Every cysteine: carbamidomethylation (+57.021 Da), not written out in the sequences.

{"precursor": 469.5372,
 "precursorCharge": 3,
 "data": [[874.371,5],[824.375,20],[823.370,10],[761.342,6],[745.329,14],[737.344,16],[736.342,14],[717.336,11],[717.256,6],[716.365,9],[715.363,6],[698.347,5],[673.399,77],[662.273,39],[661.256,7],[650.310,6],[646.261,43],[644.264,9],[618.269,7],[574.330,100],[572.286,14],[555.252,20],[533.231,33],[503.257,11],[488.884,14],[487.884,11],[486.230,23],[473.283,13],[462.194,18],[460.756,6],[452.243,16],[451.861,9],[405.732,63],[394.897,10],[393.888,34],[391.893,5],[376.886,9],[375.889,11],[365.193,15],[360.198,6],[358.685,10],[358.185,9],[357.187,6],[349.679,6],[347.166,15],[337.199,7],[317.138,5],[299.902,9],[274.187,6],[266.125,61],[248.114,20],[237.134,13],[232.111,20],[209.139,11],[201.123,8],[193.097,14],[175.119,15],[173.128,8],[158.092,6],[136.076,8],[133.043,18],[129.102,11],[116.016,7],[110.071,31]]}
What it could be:
* REAECVEADS[Formyl]GR | very likely
Molecular formula: C53H87N19O24S
Share of listed intensity explained: 25%
Cleavages seen: 8 of 11
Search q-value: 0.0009
Precursor neutral mass: 1405.590 Da
Interpreted peaks: 133.043: immonium C(cam); 158.092: y1-NH3; 175.119: y1; 347.166: y3; 357.187: b3; 462.194: y4; 486.230: b4; 533.231: y5; 618.269: a5; 644.264: y6-H2O; 646.261: b5; 662.273: y6; 717.336: a6; 745.329: b6; 761.342: y7; 874.371: b7

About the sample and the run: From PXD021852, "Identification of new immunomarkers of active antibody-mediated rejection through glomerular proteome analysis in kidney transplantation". Sample: Homo sapiens. The proteins were cleaved with trypsin. For these measurements the instrument was Orbitrap Fusion Lumos.